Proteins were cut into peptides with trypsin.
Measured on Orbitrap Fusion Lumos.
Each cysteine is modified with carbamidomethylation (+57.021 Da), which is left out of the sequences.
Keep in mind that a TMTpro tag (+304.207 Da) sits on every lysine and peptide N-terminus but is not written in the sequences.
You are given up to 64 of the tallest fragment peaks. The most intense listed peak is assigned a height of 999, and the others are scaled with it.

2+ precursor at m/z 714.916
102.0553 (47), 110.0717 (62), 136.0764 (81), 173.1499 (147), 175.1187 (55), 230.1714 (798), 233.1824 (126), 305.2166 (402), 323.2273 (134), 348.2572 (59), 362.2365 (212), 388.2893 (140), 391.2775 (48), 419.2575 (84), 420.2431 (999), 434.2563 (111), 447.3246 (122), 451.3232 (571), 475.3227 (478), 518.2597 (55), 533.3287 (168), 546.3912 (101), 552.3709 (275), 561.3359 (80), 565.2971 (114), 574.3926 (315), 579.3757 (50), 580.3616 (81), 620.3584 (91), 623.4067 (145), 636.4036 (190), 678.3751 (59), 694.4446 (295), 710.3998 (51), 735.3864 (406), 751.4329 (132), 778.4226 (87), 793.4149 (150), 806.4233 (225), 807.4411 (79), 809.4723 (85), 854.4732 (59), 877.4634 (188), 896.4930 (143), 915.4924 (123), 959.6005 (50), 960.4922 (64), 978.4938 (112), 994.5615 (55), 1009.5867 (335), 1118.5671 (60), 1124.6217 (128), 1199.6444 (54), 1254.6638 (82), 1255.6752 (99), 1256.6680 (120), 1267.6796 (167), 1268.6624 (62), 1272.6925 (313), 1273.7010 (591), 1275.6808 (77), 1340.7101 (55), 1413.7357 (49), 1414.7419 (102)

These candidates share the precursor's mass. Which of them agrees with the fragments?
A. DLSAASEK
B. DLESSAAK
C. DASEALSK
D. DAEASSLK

Option A: DLSAASEK. How many b and y ions match? 9 for A, 6 for B, 4 for C and 4 for D.

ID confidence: firm
Peak assignments:
m/z 102.06: Imm-E
m/z 305.22: cleaved tag
m/z 420.24: b1
m/z 451.32: y1
m/z 533.33: b2
m/z 580.36: y2
m/z 620.36: b3
m/z 809.47: y5
m/z 896.49: y6
m/z 960.49: b7-H2O
m/z 978.49: b7
m/z 1009.59: y7